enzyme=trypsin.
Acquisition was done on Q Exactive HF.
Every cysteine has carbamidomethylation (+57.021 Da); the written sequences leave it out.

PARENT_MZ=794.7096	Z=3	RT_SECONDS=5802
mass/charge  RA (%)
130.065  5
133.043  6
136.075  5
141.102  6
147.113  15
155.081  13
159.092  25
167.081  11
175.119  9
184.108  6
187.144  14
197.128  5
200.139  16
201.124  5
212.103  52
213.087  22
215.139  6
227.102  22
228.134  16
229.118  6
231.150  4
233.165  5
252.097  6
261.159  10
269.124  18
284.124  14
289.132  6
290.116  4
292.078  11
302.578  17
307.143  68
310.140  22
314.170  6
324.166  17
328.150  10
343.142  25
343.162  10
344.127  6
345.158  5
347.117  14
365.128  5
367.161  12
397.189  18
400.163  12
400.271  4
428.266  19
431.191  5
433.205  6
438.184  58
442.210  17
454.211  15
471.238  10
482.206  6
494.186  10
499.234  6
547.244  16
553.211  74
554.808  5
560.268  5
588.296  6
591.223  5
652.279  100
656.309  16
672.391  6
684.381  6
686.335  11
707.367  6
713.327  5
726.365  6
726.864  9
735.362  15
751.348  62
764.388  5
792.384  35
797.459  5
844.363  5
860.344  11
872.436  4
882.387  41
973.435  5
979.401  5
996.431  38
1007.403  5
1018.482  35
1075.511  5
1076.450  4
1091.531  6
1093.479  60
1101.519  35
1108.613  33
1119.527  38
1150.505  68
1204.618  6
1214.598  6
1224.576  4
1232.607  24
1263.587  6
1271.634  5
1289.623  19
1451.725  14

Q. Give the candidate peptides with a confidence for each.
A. KIWCFGPETLGPNMVVDMCK 0.99

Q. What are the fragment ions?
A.
m/z 147.113: y1
m/z 307.143: y2
m/z 438.184: y3
m/z 553.211: y4
m/z 652.279: y5
m/z 751.348: y6
m/z 882.387: y7
m/z 996.431: y8
m/z 1093.479: y9
m/z 547.244: y9++
m/z 1150.505: y10
m/z 1263.587: y11
m/z 428.266: b3
m/z 588.296: b4
m/z 735.362: b5
m/z 792.384: b6
m/z 1018.482: b8
m/z 1119.527: b9
m/z 560.268: b9++
m/z 1232.607: b10
m/z 1289.623: b11
m/z 289.132: y2-H2O
m/z 290.116: y2-NH3
m/z 979.401: y8-NH3
m/z 1076.450: y9-NH3
m/z 1101.519: b9-H2O
m/z 1214.598: b10-H2O
m/z 1271.634: b11-H2O
m/z 400.271: a3
m/z 707.367: a5
m/z 764.388: a6
m/z 1091.531: a9
m/z 1204.618: a10
m/z 155.081: GP internal
m/z 184.108: PN-CO internal
m/z 187.144: TL-CO internal
m/z 197.128: TL-H2O internal
m/z 212.103: PN internal
m/z 215.139: TL internal
m/z 227.102: PE internal
m/z 269.124: GPN internal
m/z 284.124: GPE internal
m/z 292.078: MC internal
m/z 310.140: PET-H2O internal
m/z 314.170: VVD internal
m/z 328.150: PET internal
m/z 343.142: PNM internal
m/z 345.158: NMV internal
m/z 347.117: WC internal
m/z 365.128: CFG internal
m/z 400.163: GPNM internal
m/z 431.191: FGPE internal
m/z 442.210: PNMV internal
m/z 494.186: WCF internal
m/z 656.309: PNMVVD internal
m/z 133.043: immonium C(cam)
m/z 159.092: immonium W

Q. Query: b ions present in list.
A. b3, b4, b5, b6, b8, b9, b10 and b11.